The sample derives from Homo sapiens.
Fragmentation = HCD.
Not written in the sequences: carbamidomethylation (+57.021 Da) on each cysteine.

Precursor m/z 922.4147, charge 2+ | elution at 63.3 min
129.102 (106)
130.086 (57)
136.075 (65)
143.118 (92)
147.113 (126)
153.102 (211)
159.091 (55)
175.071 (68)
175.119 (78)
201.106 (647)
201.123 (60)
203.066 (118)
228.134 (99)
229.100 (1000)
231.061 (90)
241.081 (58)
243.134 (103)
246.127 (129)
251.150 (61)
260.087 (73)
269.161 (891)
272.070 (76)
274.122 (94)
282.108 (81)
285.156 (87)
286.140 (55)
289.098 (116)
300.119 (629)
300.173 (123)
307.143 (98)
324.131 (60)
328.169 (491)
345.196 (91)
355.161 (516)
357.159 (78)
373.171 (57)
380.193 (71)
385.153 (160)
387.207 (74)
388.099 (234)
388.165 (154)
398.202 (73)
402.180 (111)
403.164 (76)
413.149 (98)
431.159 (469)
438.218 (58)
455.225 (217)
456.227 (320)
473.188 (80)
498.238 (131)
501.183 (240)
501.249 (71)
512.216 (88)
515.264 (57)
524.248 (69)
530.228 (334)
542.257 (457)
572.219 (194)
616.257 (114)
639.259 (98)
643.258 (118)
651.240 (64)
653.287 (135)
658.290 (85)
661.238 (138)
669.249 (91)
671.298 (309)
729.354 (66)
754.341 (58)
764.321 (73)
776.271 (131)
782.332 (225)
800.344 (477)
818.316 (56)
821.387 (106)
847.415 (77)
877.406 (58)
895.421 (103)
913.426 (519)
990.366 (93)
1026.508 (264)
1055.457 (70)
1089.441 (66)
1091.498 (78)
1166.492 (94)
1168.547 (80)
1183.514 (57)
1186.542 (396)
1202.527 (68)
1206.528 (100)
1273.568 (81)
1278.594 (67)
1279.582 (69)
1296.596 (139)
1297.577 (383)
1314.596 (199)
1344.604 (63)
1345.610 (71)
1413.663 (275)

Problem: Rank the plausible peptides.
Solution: SDPMVQCIIEESGEHI
Match confidence: confident, 99%
Other possibilities: none found

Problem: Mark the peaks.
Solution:
ion	m/z
int PM	229.100
y2	269.161
int PM-CO	201.106
b3	300.119
y8	913.426
int PMV	328.169
y7	800.344
b4	431.159
y5	542.257
y10	1186.542
y11-NH3	1297.577
b5	530.228
int PMVQ	456.227
y6	671.298
y12	1413.663
y9	1026.508
y7-H2O	782.332
y4	455.225
y11	1314.596
int VQC	388.165
y11-H2O	1296.596
y6-H2O	653.287
int CI-CO	246.127
b2	203.066
int QC	289.098
int PMVQC	616.257
int QCI	402.180
y14²⁺	821.387
y8-H2O	895.421
int IE	243.134
int VQ	228.134
b4-H2O	413.149
int CI	274.122
b5-H2O	512.216
b6	658.290
b3-H2O	282.108
a4	403.164
int CII	387.207
y3	398.202
y3-H2O	380.193
int VQCI	501.249
y5-H2O	524.248
a2	175.071
y2-H2O	251.150
int GEH	324.131
int QCII	515.264
b7	818.316

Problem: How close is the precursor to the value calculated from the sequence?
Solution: Error in ppm: +1.1 (calculated m/z 922.4137).

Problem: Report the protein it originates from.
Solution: Elongation factor 2 (EEF2, P13639), residues 530 to 545.

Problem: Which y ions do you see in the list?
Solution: y2, y3, y4, y5, y6, y7, y8, y9, y10, y11, y12 and y14.

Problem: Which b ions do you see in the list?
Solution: b2, b3, b4, b5, b6 and b7.